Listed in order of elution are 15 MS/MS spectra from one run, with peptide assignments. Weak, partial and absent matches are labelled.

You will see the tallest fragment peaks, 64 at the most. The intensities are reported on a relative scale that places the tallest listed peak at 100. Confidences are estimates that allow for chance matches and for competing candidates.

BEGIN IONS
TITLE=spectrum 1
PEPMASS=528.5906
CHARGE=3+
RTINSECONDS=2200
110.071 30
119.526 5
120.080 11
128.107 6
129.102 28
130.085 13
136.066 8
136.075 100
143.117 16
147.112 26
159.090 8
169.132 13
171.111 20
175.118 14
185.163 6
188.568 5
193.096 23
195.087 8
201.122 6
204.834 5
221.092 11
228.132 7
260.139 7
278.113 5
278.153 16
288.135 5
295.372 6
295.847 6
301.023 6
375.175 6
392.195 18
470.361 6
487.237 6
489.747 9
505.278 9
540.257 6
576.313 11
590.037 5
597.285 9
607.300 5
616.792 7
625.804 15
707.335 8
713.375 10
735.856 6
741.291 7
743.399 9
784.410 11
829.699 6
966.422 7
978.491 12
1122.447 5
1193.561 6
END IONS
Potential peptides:
  IGYGSQGHAHALNMK	90%
Modified residues: none
Calculated mass: 1582.7674 Da
Protein's organism: Nitrospira moscoviensis
Marked peaks: [(136.08, "imm(Y)"), (110.07, "imm(H)"), (129.10, "y1-H2O"), (147.11, "y1"), (193.10, "int(GY-CO)"), (171.11, "b2"), (392.20, "y3"), (278.15, "y2"), (143.12, "a2"), (625.80, "y12²⁺"), (130.09, "y1-NH3"), (978.49, "y9"), (576.31, "y5"), (784.41, "y7"), (221.09, "int(GY)"), (713.38, "y6"), (489.75, "y9²⁺"), (597.29, "y11²⁺"), (505.28, "y4"), (707.34, "y13²⁺"), (195.09, "int(GH)"), (616.79, "y12-H2O²⁺"), (228.13, "int(LN)"), (260.14, "y2-H2O"), (540.26, "b11²⁺"), (735.86, "y14²⁺"), (278.11, "int(GYG)")]

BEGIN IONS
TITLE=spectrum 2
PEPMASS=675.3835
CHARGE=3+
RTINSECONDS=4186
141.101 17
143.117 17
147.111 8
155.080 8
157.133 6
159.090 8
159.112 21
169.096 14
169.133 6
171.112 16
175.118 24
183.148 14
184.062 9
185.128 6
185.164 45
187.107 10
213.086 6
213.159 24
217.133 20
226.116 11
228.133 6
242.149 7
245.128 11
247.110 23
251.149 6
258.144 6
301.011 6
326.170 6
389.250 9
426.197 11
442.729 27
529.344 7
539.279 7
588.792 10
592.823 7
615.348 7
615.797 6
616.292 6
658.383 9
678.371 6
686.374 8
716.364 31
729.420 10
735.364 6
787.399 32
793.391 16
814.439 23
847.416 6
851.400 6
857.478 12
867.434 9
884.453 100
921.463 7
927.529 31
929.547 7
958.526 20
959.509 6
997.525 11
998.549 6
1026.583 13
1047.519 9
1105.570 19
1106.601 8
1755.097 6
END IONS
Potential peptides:
  KLFPEAQLVLPAGGQEAVR at M+1	99%
Modified residues: none
Calculated mass: 2022.1262 Da
Protein's organism: Nitrospira moscoviensis
Marked peaks: [(884.45, "y9"), (787.40, "y8"), (927.53, "b8"), (716.36, "y7"), (442.73, "y9²⁺"), (175.12, "y1"), (814.44, "b7"), (1026.58, "b9"), (997.53, "y10"), (226.12, "int(PAG)"), (426.20, "int(PEAQ)"), (867.43, "y9-NH3"), (389.25, "b3"), (658.38, "a6"), (686.37, "b6"), (539.28, "int(PEAQL)"), (615.35, "b5")]

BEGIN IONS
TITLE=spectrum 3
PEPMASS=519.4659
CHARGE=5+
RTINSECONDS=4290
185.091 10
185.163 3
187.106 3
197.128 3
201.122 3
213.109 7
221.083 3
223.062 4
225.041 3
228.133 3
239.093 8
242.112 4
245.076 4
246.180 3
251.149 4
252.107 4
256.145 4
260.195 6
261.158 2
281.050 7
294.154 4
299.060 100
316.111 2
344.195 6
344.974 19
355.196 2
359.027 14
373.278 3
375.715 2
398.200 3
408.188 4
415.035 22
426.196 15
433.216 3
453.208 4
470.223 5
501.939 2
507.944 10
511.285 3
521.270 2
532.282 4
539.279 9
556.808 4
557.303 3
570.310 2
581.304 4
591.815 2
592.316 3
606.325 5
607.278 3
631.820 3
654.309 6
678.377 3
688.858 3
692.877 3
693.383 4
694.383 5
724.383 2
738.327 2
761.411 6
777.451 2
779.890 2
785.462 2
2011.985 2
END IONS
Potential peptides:
  VGHPSEMFSVGDKVEVTVLKYDR at M+1	90%
Modified residues: none
Calculated mass: 2591.3054 Da
Protein's organism: Nitrospira moscoviensis
Marked peaks: [(507.94, "y13³⁺"), (761.41, "y13²⁺"), (694.38, "y5"), (453.21, "y3"), (581.30, "y4"), (294.15, "b3"), (607.28, "b6"), (738.33, "b7"), (2011.99, "b19"), (724.38, "y12-NH3²⁺")]

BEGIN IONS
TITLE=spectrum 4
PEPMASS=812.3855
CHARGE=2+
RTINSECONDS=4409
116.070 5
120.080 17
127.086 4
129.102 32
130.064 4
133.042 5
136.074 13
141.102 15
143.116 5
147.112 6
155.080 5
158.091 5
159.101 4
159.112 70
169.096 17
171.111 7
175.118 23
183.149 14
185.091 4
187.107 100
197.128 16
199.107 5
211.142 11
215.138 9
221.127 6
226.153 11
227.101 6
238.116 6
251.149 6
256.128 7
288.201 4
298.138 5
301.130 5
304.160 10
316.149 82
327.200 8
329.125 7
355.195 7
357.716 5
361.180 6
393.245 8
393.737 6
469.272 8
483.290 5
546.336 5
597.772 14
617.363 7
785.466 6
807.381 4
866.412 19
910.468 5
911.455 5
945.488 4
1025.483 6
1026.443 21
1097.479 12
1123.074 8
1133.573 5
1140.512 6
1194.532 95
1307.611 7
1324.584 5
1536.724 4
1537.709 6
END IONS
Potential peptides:
  SVEIPAC[Carbamidomethyl]GGFMLGER at M+1	99%
Modified residues: carbamidomethylation on C7
Calculated mass: 1621.7592 Da
Protein's organism: Nitrospira moscoviensis
Marked peaks: [(187.11, "b2"), (1194.53, "y11"), (316.15, "b3"), (159.11, "a2"), (175.12, "y1"), (1026.44, "y9"), (866.41, "y8"), (120.08, "imm(F)"), (169.10, "b2-H2O"), (183.15, "int(IP-CO)"), (597.77, "y11²⁺"), (1097.48, "y10"), (211.14, "int(IP)"), (304.16, "y2"), (329.13, "int(PAC[Carbamidomethyl])"), (1307.61, "y12"), (171.11, "int(LG)"), (361.18, "y3"), (298.14, "b3-H2O"), (143.12, "int(LG-CO)"), (133.04, "imm(C(cam))"), (158.09, "y1-NH3")]

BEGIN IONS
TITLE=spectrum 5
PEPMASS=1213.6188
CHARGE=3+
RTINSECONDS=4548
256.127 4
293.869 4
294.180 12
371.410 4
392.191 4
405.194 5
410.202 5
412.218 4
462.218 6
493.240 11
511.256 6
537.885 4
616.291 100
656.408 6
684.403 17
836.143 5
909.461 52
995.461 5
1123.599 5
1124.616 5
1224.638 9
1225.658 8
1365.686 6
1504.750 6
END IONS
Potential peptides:
  KVNAASLPADGVTPKEPEPESTPAMPLPPVPGGPTTS at M+2	60%
Marked peaks: [(616.29, "y7"), (909.46, "y10"), (684.40, "b7"), (294.18, "int(PPV)"), (1224.64, "b13"), (462.22, "y5"), (656.41, "a7"), (410.20, "int(PGGPT)"), (405.19, "y4"), (1123.60, "b12"), (256.13, "int(GPT)")]

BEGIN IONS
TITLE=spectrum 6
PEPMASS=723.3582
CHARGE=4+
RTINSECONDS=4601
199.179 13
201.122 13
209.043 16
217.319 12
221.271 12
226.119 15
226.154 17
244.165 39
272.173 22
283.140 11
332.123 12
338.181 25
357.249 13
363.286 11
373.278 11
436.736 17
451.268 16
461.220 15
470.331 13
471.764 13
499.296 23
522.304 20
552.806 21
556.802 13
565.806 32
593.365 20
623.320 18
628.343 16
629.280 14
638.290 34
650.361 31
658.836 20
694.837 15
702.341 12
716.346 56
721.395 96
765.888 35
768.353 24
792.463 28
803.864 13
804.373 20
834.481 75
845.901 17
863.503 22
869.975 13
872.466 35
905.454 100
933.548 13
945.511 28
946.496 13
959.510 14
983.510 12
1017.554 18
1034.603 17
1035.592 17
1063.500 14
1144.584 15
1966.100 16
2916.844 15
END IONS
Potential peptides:
  VIVHTSHC[Carbamidomethyl]EPDIM[Oxidation]AAAFEAGAAGYLIK at M+3	90%
Modified residues: carbamidomethylation on C8 and oxidation on M13
Calculated mass: 2886.4044 Da
Protein's organism: Nitrospira moscoviensis
Marked peaks: [(638.29, "b11²⁺"), (792.46, "y8"), (768.35, "b13²⁺"), (863.50, "y9"), (593.37, "y5"), (804.37, "b14²⁺+i"), (694.84, "b12²⁺"), (1063.50, "b9"), (629.28, "b11-H2O²⁺"), (803.86, "b14²⁺"), (373.28, "y3")]

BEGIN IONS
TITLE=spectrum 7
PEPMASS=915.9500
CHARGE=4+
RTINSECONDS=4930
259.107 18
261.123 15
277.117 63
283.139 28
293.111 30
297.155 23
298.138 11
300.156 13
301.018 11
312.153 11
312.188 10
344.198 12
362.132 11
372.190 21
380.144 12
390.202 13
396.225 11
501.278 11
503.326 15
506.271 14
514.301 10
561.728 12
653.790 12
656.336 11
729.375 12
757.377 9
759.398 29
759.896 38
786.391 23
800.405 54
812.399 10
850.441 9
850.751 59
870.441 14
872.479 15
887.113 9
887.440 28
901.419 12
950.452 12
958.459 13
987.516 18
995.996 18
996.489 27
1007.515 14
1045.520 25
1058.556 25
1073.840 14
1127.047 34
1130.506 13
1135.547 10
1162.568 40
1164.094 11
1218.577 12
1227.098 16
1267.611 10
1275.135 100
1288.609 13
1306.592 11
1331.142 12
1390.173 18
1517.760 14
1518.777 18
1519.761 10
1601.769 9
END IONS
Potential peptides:
  EFIYESLTQPQAYVYLDYRHEGPPKEYPAR at M+1	85%
Modified residues: none
Calculated mass: 3658.7732 Da
Protein's organism: Nitrospira moscoviensis
Marked peaks: [(1275.14, "y21²⁺"), (277.12, "b2"), (800.41, "y13²⁺"), (1162.57, "y19²⁺"), (1127.05, "y18²⁺"), (996.49, "y16²⁺+i"), (1045.52, "y17²⁺"), (297.16, "int(PQA)"), (372.19, "b3-H2O"), (259.11, "b2-H2O"), (996.00, "y16²⁺"), (506.27, "y4"), (390.20, "b3"), (380.14, "int(YES)"), (362.13, "int(YES-H2O)"), (850.44, "y21³⁺")]

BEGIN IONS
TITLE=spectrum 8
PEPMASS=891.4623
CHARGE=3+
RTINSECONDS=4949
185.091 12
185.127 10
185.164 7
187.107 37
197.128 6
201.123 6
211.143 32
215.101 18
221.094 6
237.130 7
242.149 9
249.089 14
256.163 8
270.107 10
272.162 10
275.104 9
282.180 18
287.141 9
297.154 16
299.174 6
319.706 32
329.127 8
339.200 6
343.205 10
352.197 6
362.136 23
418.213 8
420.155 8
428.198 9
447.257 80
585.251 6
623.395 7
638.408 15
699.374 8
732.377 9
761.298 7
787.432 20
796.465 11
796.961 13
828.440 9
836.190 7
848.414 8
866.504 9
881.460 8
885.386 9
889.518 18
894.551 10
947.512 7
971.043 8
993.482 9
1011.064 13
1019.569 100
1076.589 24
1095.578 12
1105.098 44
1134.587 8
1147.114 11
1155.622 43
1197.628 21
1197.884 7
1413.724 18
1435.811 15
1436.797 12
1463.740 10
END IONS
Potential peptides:
  DVM[Oxidation]TGNPYSVRPETTLGTLVHVLR at M+1	90%
Modified residues: oxidation on M3
Calculated mass: 2670.3799 Da
Protein's organism: Nitrospira moscoviensis
Marked peaks: [(1019.57, "y18²⁺"), (1105.10, "y20²⁺"), (1155.62, "y21²⁺"), (187.11, "a2"), (1076.59, "y19²⁺"), (362.14, "b3"), (215.10, "b2"), (889.52, "y16²⁺"), (1435.81, "y13"), (1011.06, "y18-NH3²⁺"), (796.96, "y14²⁺+i"), (1147.11, "y21-NH3²⁺"), (796.47, "y14²⁺"), (343.21, "int(SVR)"), (894.55, "y8"), (420.16, "int(M[Oxidation]TGN)"), (971.04, "y17²⁺"), (623.40, "y5")]

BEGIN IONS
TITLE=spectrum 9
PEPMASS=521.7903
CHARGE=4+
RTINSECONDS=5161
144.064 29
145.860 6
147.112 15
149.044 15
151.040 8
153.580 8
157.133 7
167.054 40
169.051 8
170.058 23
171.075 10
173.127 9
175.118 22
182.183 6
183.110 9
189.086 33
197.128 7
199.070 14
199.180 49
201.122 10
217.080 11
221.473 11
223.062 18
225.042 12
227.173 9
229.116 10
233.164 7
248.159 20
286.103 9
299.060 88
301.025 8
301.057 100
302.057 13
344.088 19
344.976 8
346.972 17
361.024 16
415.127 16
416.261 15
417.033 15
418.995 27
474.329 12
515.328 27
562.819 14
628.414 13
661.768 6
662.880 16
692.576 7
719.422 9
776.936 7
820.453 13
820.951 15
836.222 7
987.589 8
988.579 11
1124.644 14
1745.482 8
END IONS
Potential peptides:
  IIDTSDLTVHELRDLLTK at M+2	99%
Modified residues: none
Calculated mass: 2081.1368 Da
Protein's organism: Nitrospira moscoviensis
Marked peaks: [(199.18, "a2"), (248.16, "y2"), (662.88, "y11²⁺"), (820.95, "y14²⁺+i"), (147.11, "y1"), (562.82, "y9²⁺"), (1124.64, "y9"), (820.45, "y14²⁺"), (474.33, "y4"), (227.17, "b2"), (719.42, "y12²⁺"), (987.59, "y8"), (776.94, "y13²⁺")]

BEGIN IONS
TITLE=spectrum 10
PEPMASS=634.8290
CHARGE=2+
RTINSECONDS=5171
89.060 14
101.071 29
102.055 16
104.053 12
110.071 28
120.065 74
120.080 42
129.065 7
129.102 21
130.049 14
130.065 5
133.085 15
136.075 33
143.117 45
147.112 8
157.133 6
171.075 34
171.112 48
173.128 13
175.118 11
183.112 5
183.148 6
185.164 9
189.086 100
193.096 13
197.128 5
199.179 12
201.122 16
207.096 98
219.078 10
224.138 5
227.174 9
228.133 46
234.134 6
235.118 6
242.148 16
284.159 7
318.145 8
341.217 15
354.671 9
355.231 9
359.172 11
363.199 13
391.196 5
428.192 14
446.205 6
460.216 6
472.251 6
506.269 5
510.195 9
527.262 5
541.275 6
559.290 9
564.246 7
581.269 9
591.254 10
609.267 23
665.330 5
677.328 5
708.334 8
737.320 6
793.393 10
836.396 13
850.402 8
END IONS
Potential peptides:
  VAGYSMVQLIST	99%
Modified residues: none
Calculated mass: 1267.6482 Da
Protein's organism: Nitrospira moscoviensis
Marked peaks: [(189.09, "y2-H2O"), (207.10, "y2"), (120.07, "y1"), (171.11, "b2"), (228.13, "b3"), (143.12, "a2"), (136.08, "imm(Y)"), (101.07, "imm(Q)"), (609.27, "b6"), (102.06, "y1-H2O"), (201.12, "int(IS)"), (242.15, "int(QL)"), (341.22, "int(VQL)"), (173.13, "int(IS-CO)"), (836.40, "b8"), (363.20, "a4"), (104.05, "imm(M)"), (199.18, "int(LI-CO)"), (359.17, "int(MVQ)"), (591.25, "b6-H2O"), (219.08, "int(SM)"), (227.17, "int(LI)"), (355.23, "int(QLI)"), (581.27, "a6"), (318.15, "int(SMV)"), (708.33, "b7"), (129.07, "int(AG)"), (446.21, "int(SMVQ)"), (460.22, "b5-H2O"), (183.11, "int(IS-H2O)"), (391.20, "b4")]

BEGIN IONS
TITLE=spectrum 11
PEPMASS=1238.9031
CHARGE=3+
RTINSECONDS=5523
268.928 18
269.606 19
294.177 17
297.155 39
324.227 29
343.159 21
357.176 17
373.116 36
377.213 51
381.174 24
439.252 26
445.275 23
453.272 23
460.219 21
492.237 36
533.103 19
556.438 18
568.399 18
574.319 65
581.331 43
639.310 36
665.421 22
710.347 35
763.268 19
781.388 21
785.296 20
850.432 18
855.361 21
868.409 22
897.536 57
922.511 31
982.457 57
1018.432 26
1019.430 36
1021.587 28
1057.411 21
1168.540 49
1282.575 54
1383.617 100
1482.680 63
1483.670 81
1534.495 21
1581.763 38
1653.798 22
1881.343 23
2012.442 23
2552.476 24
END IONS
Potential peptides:
  SVC[Carbamidomethyl]PDPAQYPTIQGAEGC[Carbamidomethyl]QAVVTNWNSAAFDTTR at M+3	85%
Modified residues: carbamidomethylation on C3 and carbamidomethylation on C18
Calculated mass: 3710.6730 Da
Protein's organism: Nitrospira moscoviensis
Marked peaks: [(1383.62, "y12"), (1482.68, "y13"), (982.46, "y9"), (1282.58, "y11"), (377.21, "y3"), (1168.54, "y10"), (297.16, "int(PAQ)"), (1581.76, "y14"), (492.24, "y4"), (373.12, "int(C[Carbamidomethyl]PD)"), (1019.43, "b9+i"), (639.31, "y5"), (710.35, "y6"), (1018.43, "b9"), (381.17, "int(PDPA)"), (868.41, "y8"), (855.36, "b8"), (460.22, "int(PAQY)"), (781.39, "y7")]

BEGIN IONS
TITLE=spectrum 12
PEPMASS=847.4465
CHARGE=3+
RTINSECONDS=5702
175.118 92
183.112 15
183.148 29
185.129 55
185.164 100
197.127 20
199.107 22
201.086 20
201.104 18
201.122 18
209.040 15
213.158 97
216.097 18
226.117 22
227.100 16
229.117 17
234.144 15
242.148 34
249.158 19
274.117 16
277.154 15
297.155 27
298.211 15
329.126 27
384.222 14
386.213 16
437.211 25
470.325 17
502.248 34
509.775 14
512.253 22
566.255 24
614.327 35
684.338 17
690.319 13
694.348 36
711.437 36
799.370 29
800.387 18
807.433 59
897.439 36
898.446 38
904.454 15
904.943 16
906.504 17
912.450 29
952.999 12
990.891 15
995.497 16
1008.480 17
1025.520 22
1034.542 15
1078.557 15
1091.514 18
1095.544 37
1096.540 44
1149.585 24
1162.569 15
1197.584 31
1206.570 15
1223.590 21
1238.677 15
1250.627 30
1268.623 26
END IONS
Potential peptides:
  IVIYNKDTIDLTDQVIKEFDR at M+2	75%
  IVIYN[Deamidated]KDTIDLTDQVIKEFDR at M+1	25%
Either deamidation, or the instrument picked a heavier isotope.
Protein's organism: Nitrospira moscoviensis
Marked peaks, assuming the first: [(185.16, "a2"), (213.16, "b2"), (175.12, "y1"), (807.43, "y6"), (694.35, "y5"), (1250.63, "y10"), (437.21, "y3"), (1149.59, "y9"), (566.26, "y4"), (1025.52, "y17²⁺"), (906.50, "y7"), (904.45, "y15²⁺")]

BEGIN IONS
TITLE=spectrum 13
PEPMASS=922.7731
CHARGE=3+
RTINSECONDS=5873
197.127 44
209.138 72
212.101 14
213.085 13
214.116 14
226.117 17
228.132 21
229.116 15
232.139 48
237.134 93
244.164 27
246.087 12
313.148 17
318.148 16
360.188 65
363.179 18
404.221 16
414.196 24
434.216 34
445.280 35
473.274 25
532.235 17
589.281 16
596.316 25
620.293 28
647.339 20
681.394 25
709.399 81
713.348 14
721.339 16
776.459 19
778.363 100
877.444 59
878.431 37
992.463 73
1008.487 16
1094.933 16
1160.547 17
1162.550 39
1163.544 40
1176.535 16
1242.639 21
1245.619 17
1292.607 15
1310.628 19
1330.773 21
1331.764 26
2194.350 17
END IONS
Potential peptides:
  HVPVYIPAFTDSEM[Oxidation]GLDVGTWAMGR at M+1	98%
Modified residues: oxidation on M14
Calculated mass: 2764.2989 Da
Protein's organism: Nitrospira moscoviensis
Marked peaks: [(778.36, "y7"), (237.13, "b2"), (709.40, "b6"), (992.46, "y9"), (209.14, "a2"), (360.19, "int(PVY)"), (232.14, "y2"), (197.13, "int(VP)"), (434.22, "y4"), (620.29, "y5"), (473.27, "int(PVYI)"), (596.32, "b5"), (363.18, "y3"), (532.24, "int(PAFTD)"), (721.34, "y6"), (318.15, "int(M[Oxidation]GL)"), (229.12, "int(LD)")]

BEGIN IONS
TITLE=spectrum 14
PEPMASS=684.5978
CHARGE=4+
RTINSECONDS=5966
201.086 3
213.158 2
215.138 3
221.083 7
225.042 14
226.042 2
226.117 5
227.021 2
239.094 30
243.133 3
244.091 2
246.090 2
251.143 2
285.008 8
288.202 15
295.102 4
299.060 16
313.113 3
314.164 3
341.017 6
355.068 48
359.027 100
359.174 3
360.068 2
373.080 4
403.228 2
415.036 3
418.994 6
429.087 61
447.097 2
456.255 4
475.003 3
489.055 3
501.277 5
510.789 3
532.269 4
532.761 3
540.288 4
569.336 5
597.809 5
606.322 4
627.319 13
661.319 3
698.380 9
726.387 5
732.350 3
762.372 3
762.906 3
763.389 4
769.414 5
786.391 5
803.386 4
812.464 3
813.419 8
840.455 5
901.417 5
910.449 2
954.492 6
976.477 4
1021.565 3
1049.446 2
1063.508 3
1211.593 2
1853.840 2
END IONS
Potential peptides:
  RGELLEAANKELEAFSYSVSHDLR at M+1	99%
Modified residues: none
Calculated mass: 2733.3722 Da
Protein's organism: Nitrospira moscoviensis
Marked peaks: [(288.20, "y2"), (627.32, "y5"), (698.38, "b6"), (813.42, "y7"), (954.49, "b9"), (726.39, "y6"), (597.81, "b11-NH3²⁺"), (769.41, "b7"), (840.46, "b8"), (569.34, "b5"), (532.27, "y9²⁺"), (540.29, "y4"), (976.48, "y8"), (456.26, "b4"), (606.32, "b11²⁺"), (314.16, "y5²⁺"), (1063.51, "y9"), (762.37, "y13²⁺"), (762.91, "b14²⁺"), (812.46, "a8"), (403.23, "y3")]

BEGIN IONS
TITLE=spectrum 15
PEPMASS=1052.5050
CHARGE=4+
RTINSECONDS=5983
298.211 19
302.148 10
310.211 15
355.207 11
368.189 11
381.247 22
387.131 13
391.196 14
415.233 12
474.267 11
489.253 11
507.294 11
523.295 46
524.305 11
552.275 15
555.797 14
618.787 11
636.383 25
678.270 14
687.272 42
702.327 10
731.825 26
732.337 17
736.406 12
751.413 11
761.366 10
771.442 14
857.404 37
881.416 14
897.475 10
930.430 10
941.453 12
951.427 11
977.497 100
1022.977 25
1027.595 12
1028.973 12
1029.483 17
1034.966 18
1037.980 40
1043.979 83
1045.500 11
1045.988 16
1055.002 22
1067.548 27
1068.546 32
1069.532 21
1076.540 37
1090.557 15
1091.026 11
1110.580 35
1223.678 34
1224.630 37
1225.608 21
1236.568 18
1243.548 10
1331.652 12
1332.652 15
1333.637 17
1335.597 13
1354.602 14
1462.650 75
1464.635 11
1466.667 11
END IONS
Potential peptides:
  QKPAVLYNIIEDYSEFDAPGNVTAC[Carbamidomethyl]AM[Oxidation]TLPEDLPAHAK at M+2	55%
Marked peaks: [(977.50, "y9"), (523.30, "y5"), (636.38, "y6"), (381.25, "int(PAVL)"), (1055.00, "y20²⁺"), (1045.99, "y20-H2O²⁺"), (391.20, "int(LYN)"), (1027.60, "b9"), (355.21, "y3"), (507.29, "b5-NH3"), (489.25, "y9²⁺"), (368.19, "int(PGNV)"), (897.48, "b8-NH3")]

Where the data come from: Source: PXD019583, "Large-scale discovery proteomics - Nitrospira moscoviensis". This sample is of Nitrospira moscoviensis origin. Conditions of this sample: run type: fraction series; strain: M-1; genome: NZ_CP011801.1; material: cells; medium: NOB mineral salts medium with nitrite; setting: membrane bioreactor, steady state; extract: soluble protein fraction, high pH reversed-phase fractionated; fraction: high pH fraction 6. Proteolytic enzyme: trypsin. Data acquired on Q Exactive.